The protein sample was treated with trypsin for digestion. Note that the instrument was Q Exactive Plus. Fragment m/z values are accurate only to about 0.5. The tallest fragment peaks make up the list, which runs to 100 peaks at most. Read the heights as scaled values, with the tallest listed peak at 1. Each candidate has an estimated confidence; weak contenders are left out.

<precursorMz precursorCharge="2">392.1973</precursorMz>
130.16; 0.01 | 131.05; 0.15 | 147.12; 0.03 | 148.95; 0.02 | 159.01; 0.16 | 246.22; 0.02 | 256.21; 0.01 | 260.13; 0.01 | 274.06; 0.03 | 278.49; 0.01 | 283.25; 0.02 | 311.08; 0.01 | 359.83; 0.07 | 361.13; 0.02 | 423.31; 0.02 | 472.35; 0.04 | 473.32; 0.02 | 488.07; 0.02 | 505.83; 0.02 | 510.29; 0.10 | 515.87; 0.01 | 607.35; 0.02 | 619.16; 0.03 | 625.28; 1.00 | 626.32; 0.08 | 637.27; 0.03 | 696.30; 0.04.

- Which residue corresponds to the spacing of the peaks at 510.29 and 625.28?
  Gap 114.99: aspartate (D), residue mass 115.03.

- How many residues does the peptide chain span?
  Number of residues: 7.

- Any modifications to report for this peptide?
  No modification to report.

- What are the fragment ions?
  - y1, 147.12
- y2, 260.13
- y4, 510.29
- y5, 625.28
- y6, 696.30
- b2, 159.01
- b3, 274.06
- b4, 361.13
- b6, 637.27
- y5-18, 607.35
- b6-18, 619.16
- a2, 131.05
- y5 isotope, 626.32

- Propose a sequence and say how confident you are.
  SADSYLK (near certain)

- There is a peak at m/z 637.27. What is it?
  The peak at m/z 637.27 is the ion b6, which here means the first 6 residues (SADSYL), charge 1+.

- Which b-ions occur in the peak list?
  b2, b3, b4 and b6.

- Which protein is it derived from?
  Uncharacterized membrane protein YvbJ (yvbJ, O32247), residues 372 to 378.